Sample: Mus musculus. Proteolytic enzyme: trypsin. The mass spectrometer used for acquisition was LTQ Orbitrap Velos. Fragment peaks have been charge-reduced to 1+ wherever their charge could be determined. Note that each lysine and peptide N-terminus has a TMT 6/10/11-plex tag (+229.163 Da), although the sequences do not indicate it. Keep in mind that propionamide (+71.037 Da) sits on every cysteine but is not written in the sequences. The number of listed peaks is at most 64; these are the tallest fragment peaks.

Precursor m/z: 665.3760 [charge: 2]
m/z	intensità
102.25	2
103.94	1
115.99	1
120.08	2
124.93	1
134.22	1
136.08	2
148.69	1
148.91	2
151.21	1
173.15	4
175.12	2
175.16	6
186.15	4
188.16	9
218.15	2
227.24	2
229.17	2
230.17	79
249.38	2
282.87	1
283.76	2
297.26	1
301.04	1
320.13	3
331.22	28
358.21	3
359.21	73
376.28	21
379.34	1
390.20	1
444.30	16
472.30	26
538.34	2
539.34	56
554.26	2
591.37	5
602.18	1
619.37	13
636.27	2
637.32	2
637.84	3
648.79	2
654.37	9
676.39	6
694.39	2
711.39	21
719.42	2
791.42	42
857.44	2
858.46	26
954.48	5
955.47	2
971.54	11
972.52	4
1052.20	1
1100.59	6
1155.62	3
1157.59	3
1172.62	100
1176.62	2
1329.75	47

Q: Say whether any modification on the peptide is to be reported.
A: Yes. Modification(s): deamidation on Q1.

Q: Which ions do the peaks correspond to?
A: y1 = 376.28, y2 = 539.34, y3 = 654.37, y4 = 711.39, y5 = 858.46, y6 = 971.54, b1 = 359.21, b2 = 472.30, b3 = 619.37, b4 = 676.39, b5 = 791.42, b6 = 954.48, a1 = 331.22, a2 = 444.30, a3 = 591.37, p = 1329.75, int FGD = 320.13, imm. F = 120.08, imm. Y = 136.08, cleaved tag = 230.17

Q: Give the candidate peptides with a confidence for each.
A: Q(deam)IFGDYK
Posterior probability: 99%